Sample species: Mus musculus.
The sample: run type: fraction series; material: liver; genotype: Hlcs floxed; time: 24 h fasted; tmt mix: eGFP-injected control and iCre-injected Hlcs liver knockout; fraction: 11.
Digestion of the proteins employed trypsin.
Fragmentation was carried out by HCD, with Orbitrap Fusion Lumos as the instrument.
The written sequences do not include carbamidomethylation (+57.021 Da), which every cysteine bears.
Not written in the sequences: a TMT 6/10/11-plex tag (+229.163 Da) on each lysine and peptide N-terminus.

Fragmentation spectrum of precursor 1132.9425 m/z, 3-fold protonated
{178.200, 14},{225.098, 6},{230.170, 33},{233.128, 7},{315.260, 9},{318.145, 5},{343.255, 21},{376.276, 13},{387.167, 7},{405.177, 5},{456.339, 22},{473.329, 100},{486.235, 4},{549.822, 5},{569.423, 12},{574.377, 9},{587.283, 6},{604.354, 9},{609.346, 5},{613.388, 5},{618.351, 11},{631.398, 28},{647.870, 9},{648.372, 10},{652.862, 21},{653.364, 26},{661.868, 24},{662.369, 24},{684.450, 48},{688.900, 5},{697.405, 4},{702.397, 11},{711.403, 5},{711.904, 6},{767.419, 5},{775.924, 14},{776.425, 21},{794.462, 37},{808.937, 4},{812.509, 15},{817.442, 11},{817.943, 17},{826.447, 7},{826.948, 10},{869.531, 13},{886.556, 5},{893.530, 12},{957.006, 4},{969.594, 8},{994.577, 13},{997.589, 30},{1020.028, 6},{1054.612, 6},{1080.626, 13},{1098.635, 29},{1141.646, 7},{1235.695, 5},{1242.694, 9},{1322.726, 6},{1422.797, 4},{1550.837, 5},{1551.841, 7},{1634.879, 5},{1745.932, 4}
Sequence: ILLDQGQTHSVETPYGSVTFTVYGTPK
Certainty: 99%
Not ruled out: n/a
Modified residues: only the fixed ones | Calculated monoisotopic mass: 3395.8019 Da | Explained intensity: 87% | Bonds covered: 22 of 26
Annotated peaks: 225.10 is internal-HS, 230.17 is tag ion, 315.26 is a1, 318.15 is internal-PYG, 343.26 is b1, 376.28 is y1, 405.18 is internal-PYGS, 456.34 is b2, 473.33 is y2, 569.42 is b3, 574.38 is y3, 609.35 is b9-H2O++, 613.39 is y4-H2O, 618.35 is b9++, 631.40 is y4, 652.86 is b10-H2O++, 653.36 is b10-H2O++ M+1, 661.87 is b10++, 662.37 is b10++ M+1, 684.45 is b4, 702.40 is b11-H2O++, 711.40 is b11++, 711.90 is b11++ M+1, 775.92 is b12++, 776.43 is b12++ M+1, 794.46 is y5, 812.51 is b5, 817.44 is b13-H2O++, 817.94 is b13-H2O++ M+1, 826.45 is b13++, 826.95 is b13++ M+1, 869.53 is b6, 893.53 is y6, 969.59 is a7, 994.58 is y7, 997.59 is b7, 1020.03 is b17-NH3++, 1080.63 is b8-H2O, 1098.64 is b8, 1141.65 is y8, 1235.70 is b9, 1242.69 is y9, 1322.73 is b10, 1550.84 is b12, 1551.84 is b12 M+1, 1745.93 is y14